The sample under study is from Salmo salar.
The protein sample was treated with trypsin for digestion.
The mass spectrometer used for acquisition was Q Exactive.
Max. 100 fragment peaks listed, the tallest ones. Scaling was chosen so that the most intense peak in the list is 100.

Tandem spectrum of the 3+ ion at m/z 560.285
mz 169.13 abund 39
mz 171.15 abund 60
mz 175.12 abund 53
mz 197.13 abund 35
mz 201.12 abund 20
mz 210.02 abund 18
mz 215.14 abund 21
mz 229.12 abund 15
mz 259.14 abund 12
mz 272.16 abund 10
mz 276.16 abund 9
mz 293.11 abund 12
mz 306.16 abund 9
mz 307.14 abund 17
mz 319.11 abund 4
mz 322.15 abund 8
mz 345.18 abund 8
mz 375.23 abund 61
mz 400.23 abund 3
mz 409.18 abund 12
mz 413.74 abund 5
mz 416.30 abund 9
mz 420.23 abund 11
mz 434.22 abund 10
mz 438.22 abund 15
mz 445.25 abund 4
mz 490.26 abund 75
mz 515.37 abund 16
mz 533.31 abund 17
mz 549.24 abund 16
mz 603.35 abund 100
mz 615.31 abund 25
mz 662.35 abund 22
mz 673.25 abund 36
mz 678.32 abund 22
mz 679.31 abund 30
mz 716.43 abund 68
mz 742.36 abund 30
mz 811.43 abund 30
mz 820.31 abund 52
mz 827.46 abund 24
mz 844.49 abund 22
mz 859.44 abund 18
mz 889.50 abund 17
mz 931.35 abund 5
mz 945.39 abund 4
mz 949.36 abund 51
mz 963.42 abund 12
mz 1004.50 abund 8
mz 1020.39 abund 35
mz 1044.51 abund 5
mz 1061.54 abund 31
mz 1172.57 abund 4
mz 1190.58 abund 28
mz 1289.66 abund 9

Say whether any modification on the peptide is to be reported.
Yes. To report: carbamidomethylation on C6.

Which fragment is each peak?
y5 = 603.35, y4 = 490.26, y6 = 716.43, y3 = 375.23, y1 = 175.12, y7-NH3 = 827.46, y7 = 844.49, b9 = 963.42, y2-NH3 = 259.14, b8-H2O++ = 409.18, y2 = 276.16, b3 = 345.18, y7-H2O++ = 413.74, TGC(cam) internal = 319.11, b11-NH3 = 1172.57

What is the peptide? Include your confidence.
1. TDKTGC(cam)ATQIIDVTR (very strong, 99%)

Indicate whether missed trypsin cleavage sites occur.
The peptide has 1, after K3.

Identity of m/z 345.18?
m/z 345.18 is assigned as b3, that is, the first 3 residues (TDK), charge 1+.